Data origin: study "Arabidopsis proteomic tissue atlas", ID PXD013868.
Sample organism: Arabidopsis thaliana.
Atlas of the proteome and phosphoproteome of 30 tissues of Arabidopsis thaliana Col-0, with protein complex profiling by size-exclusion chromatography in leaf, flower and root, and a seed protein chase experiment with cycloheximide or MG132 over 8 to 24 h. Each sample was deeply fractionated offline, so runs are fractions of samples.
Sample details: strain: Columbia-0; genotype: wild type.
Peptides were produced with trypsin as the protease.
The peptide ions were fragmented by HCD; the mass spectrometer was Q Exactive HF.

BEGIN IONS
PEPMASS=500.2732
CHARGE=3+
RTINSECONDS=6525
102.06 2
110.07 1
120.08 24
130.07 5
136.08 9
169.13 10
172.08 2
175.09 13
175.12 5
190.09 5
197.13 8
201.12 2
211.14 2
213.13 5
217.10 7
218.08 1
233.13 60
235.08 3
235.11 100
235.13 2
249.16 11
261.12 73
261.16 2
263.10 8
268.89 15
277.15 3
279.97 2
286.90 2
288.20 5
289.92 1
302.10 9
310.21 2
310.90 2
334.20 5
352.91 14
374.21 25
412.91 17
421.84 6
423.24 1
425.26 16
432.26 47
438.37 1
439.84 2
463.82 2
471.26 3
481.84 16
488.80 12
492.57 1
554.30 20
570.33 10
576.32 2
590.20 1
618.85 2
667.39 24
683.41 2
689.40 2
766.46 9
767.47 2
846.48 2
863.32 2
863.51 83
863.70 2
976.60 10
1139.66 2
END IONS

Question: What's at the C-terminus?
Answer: Arginine, symbol R.

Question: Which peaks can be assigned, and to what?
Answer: {"y1": 175.12, "y2": 288.20, "y3": 425.26, "y3^2+": 213.13, "y4": 554.30, "y5": 667.39, "y5^2+": 334.20, "y6": 766.46, "y7": 863.51, "y7^2+": 432.26, "y8": 976.60, "y8^2+": 488.80, "y9": 1139.66, "y9^2+": 570.33, "y10^2+": 618.85, "y10^3+": 412.91, "b2": 263.10, "y7-NH3": 846.48, "a2": 235.11, "int PV-CO": 169.13, "int PV": 197.13, "int LP": 211.14, "int PY-CO": 233.13, "int YL-CO": 249.16, "int PY": 261.12, "int YL": 277.15, "int LPV": 310.21, "int PYL": 374.21, "int PYLP": 471.26, "int PYLPVL": 683.41, "int PVLEHL": 689.40, "imm(E)": 102.06, "imm(H)": 110.07, "imm(F)": 120.08, "imm(Y)": 136.08}

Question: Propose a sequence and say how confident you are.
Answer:
1. DFPYLPVLEHLR	0.99